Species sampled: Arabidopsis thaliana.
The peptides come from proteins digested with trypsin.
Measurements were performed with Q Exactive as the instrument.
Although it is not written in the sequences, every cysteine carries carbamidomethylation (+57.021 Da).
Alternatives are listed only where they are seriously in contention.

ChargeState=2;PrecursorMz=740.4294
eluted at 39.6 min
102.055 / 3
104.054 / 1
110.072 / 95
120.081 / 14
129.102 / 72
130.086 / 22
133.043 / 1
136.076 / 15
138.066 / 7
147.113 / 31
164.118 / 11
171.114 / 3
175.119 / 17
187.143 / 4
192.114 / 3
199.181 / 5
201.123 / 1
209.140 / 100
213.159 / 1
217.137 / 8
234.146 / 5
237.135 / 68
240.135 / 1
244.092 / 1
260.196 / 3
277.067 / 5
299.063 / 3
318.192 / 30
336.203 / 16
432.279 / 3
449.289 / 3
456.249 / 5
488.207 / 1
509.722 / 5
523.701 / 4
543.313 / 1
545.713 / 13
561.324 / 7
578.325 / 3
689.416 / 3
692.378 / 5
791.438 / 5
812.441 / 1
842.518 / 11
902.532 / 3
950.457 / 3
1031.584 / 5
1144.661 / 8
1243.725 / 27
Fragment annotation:
| m/z | ion |
|---|---|
| 147.113 | y1+ +K |
| 260.196 | y2+ +L |
| 432.279 | y4+ +AT |
| 561.324 | y5+ +E |
| 689.416 | y6+ +K |
| 902.532 | y8+ +NV |
| 1031.584 | y9+ +E |
| 1144.661 | y10+ +L |
| 1243.725 | y11+ +V |
| 237.135 | b2+ +HV |
| 336.203 | b3+ +V |
| 449.289 | b4+ +L |
| 578.325 | b5+ +E |
| 692.378 | b6+ +N |
| 791.438 | b7+ +V |
| 129.102 | y1-H2O+ |
| 130.086 | y1-NH3+ |
| 543.313 | y5-H2O+ |
| 318.192 | b3-H2O+ |
| 209.140 | a2+ |
| 213.159 | VL internal |
| 244.092 | EN internal |
| 102.055 | Imm-E |
| 110.072 | Imm-H |
Interpretation: HVVLENVKEATLK (confident)
Molecular formula: C66H114N18O20 | Precursor error: -1.0 ppm | Cleavages seen: 10 of 12 | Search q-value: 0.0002 | Source protein: V-type proton ATPase subunit D (VHA-D, Q9XGM1) | Residues: 83-95 | Taxon: Arabidopsis thaliana